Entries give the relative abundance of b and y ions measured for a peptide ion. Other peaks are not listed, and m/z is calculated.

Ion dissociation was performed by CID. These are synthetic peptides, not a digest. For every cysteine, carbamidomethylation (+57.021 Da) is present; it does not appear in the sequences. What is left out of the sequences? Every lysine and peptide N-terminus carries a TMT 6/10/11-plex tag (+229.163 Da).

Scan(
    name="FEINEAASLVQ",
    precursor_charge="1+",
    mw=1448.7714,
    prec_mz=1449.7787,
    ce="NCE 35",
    m_z=[1303.710, 1004.525, 1091.557, 1204.641, 933.488, 862.451, 1073.547, 619.365, 733.408],
    intensity=[100, 47, 41, 40, 34, 29, 23, 10, 9],
    ion=["b10", "b7", "b8", "b9", "b6", "b5", "y10", "b3", "b4"]
)

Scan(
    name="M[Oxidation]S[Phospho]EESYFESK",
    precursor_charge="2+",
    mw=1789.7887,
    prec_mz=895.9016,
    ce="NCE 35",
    m_z=[989.514, 1247.599, 463.308, 1118.557, 739.419, 802.289, 592.350, 902.482, 1328.495, 376.276, 1199.453, 377.206, 1414.598, 1415.528, 544.204, 673.247, 707.802, 1052.385, 624.303, 559.782],
    intensity=[100, 89, 77, 67, 63, 53, 33, 33, 28, 25, 21, 14, 11, 9, 8, 8, 4, 4, 2, 1],
    ion=["y6", "y8", "y2", "y7", "y4", "b4", "y3", "y5", "b8", "y1", "b7", "b1", "y9", "b9", "b2", "b3", "y9++", "b6", "y8++", "y7++"]
)

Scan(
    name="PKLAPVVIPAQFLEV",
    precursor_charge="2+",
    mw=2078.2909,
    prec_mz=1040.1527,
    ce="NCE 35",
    m_z=[1276.876, 981.613, 860.550, 638.941, 803.430, 916.514, 1163.792, 868.602, 787.016, 582.399, 722.986, 797.565, 1064.723, 965.655, 687.468, 1211.703, 1444.966, 635.340, 684.481, 1015.582, 1282.741, 1573.024],
    intensity=[100, 68, 43, 35, 29, 29, 24, 22, 19, 17, 7, 7, 7, 6, 5, 5, 4, 3, 2, 2, 2, 2],
    ion=["b8", "b14++", "b12++", "b8++", "y7", "y8", "b7", "b4", "b11++", "b7++", "b10++", "b3", "b6", "b5", "b9++", "y11", "b10", "y5", "b2", "y9", "y12", "b11"]
)

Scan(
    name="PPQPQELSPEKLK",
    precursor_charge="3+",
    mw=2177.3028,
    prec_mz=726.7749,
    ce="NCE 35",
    m_z=[975.660, 813.995, 536.860, 552.334, 376.276, 636.918, 701.440, 1072.713, 906.488, 926.551, 423.812, 580.376, 649.387, 845.482, 902.024, 1106.604, 489.360, 765.469, 846.618, 1159.745, 777.446, 1019.572, 1332.700, 424.276, 488.334, 1272.829, 1626.983, 327.223],
    intensity=[100, 82, 56, 49, 47, 38, 38, 33, 31, 31, 29, 29, 22, 22, 20, 20, 16, 11, 11, 11, 9, 9, 7, 4, 4, 4, 4, 2],
    ion=["y4", "y10++", "y5++", "b3", "y1", "y7++", "y8++", "y5", "b6", "y12++", "y3++", "y6++", "b4", "b11++", "b12++", "b8", "y2", "y9++", "y3", "y6", "b5", "b7", "b10", "b2", "y4++", "y7", "y10", "b1"]
)

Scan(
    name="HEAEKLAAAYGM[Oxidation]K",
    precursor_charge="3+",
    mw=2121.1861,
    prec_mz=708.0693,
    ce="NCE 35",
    m_z=[690.406, 654.887, 771.938, 619.369, 814.433, 583.850, 580.333, 743.396, 885.470, 496.272, 878.489, 527.308, 376.276, 956.507, 367.229, 696.351, 800.448, 778.450, 523.311, 873.966, 478.757, 248.639, 372.202, 567.309, 1069.591, 1166.693, 407.720, 443.239, 1237.730, 1379.805],
    intensity=[100, 69, 65, 63, 52, 47, 29, 24, 19, 18, 17, 16, 13, 13, 9, 9, 8, 6, 5, 5, 4, 3, 3, 3, 3, 3, 2, 1, 1, 1],
    ion=["b9++", "b8++", "b10++", "b7++", "y5", "b6++", "y3", "y4", "y6", "b2", "y12++", "b5++", "y1", "y7", "b1", "b4", "b11++", "y10++", "y2", "b12++", "y7++", "b2++", "y4++", "b3", "y8", "b6", "y5++", "y6++", "b7", "b9"]
)

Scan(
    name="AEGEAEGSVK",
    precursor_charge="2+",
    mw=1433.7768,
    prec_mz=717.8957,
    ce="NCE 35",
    m_z=[619.398, 616.314, 1005.541, 816.394, 819.477, 376.276, 687.351, 430.250, 960.447, 1134.584, 1059.516, 748.440, 301.207, 873.415, 475.344, 562.376, 487.271, 948.520, 567.796, 503.274],
    intensity=[100, 79, 75, 71, 68, 66, 59, 49, 34, 33, 30, 29, 22, 20, 19, 15, 14, 9, 4, 2],
    ion=["y4", "b4", "y8", "b6", "y6", "y1", "b5", "b2", "b8", "y9", "b9", "y5", "b1", "b7", "y2", "y3", "b3", "y7", "y9++", "y8++"]
)

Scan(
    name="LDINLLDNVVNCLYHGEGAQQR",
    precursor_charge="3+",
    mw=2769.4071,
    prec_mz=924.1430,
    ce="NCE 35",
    m_z=[745.359, 882.418, 798.492, 872.913, 1026.603, 1045.481, 685.408, 559.295, 1013.535, 1239.715, 458.281, 1158.565, 571.365, 911.576, 766.357, 1140.646, 1432.639, 441.712, 1338.783, 815.891, 716.823, 688.337, 1106.567, 1170.596, 343.254, 1298.655, 1318.596, 1100.532, 1214.587, 659.802, 1135.078, 1531.707, 523.244, 986.968, 1889.004, 579.786, 1042.046, 1157.074, 1452.826, 502.273, 1234.626, 1725.941, 431.236, 1612.857, 930.426, 303.178, 344.672],
    intensity=[100, 87, 55, 54, 50, 41, 34, 33, 30, 27, 25, 25, 24, 24, 23, 22, 20, 19, 18, 17, 16, 15, 13, 13, 12, 12, 12, 11, 11, 10, 10, 10, 9, 9, 9, 8, 8, 7, 7, 6, 6, 5, 4, 4, 3, 2, 2],
    ion=["y7", "y8", "b5", "y15++", "b7", "y9", "b4", "y5", "b15++", "b9", "b2", "y10", "b3", "b6", "y13++", "b8", "y12", "y8++", "b10", "y14++", "y12++", "y6", "b17++", "b19++", "b1", "b21++", "y11", "y19++", "y21++", "y11++", "b18++", "y13", "y9++", "y17++", "b14", "y10++", "b16++", "y20++", "b11", "y4", "b20++", "b13", "y3", "b12", "y16++", "y2", "y6++"]
)